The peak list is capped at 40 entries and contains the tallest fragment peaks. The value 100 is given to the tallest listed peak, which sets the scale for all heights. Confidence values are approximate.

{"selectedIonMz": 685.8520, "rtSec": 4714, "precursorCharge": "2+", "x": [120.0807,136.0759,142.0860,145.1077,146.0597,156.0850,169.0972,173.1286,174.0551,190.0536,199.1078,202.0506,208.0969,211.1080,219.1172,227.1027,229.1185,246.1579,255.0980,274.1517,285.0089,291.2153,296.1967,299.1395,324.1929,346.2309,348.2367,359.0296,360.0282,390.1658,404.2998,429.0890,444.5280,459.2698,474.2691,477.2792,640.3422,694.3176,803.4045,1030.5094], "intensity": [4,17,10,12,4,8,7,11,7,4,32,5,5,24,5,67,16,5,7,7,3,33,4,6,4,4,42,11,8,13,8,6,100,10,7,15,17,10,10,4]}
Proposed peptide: [+42.0106]-VSIPEYYEGK[+144.1021]
Est. probability: 99%
Competing matches: -
PTMs: acetylation on the N-terminus and an iTRAQ 4-plex tag on K10; Molecular formula: C61[13C]3H95N12[15N]O20; Precursor mass error: +0.5 ppm; Intensity explained: 39%; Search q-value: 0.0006; Source protein: Fatty acyl-CoA reductase 1 (FAR1, Q8WVX9); Residues: 2-11; Taxon: Homo sapiens; Stretches of unproven order: I3-E5
Interpreted peaks: 291.22 is y1, 348.24 is y2, 477.28 is y3, 640.34 is y4, 803.40 is y5, 142.09 is b1, 229.12 is b2, 459.27 is y3-H2O, 211.11 is b2-H2O, 324.19 is b3-H2O, 390.17 is int PEY, 136.08 is imm. Y, 145.11 is tag ion

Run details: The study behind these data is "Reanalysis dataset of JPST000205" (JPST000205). The sample analysed here came from Homo sapiens. Recorded for this sample: strain: HCT116; material: cells; health: colorectal cancer; itraq mix: metastatic clone (116, 117) vs non-metastatic parent clone (114, 115). The proteins underwent trypsin digestion. MS used: LTQ Orbitrap Velos.